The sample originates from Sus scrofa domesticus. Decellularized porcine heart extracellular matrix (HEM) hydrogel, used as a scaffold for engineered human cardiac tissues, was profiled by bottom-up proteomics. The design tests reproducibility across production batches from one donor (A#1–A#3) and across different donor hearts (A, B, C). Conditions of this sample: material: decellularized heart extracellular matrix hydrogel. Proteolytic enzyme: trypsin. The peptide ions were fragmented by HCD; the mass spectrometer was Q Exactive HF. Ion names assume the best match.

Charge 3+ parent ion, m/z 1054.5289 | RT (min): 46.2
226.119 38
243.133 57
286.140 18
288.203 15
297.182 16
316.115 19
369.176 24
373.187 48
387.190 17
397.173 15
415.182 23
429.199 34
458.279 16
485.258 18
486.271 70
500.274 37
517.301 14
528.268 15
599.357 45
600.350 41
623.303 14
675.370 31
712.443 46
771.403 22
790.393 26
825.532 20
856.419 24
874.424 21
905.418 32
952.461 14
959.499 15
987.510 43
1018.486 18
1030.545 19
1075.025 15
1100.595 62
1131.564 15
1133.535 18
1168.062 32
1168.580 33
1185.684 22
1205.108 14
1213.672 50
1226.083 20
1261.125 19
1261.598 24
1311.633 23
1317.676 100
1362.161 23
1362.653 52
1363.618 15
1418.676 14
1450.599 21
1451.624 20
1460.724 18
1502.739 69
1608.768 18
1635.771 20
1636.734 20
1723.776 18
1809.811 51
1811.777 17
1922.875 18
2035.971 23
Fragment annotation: {"b2": 243.133, "internal EGV": 286.140, "internal EEG": 316.115, "internal PQF": 373.187, "y7-NH3^2": 387.190, "internal EEGV": 415.182, "b4": 429.199, "internal PQFL": 486.271, "y4-NH3": 500.274, "y4": 517.301, "b5": 528.268, "internal PQFLI": 599.357, "y6": 675.370, "internal PQFLIL": 712.443, "y7": 790.393, "y8": 905.418, "y19^2": 1018.486, "y20^2": 1075.025, "y21^2": 1131.564, "y10": 1133.535, "y22^2": 1205.108, "y24^2": 1317.676, "y13": 1450.599, "y17": 1809.811, "y18": 1922.875, "y19": 2035.971}
Peptide call: IEEGVPQFLILISSGKSDDEVDDSAAE(cam)LK 60%; else IEEGVPQFLILISSGKSDDEVDDSAAELK(cam) 10%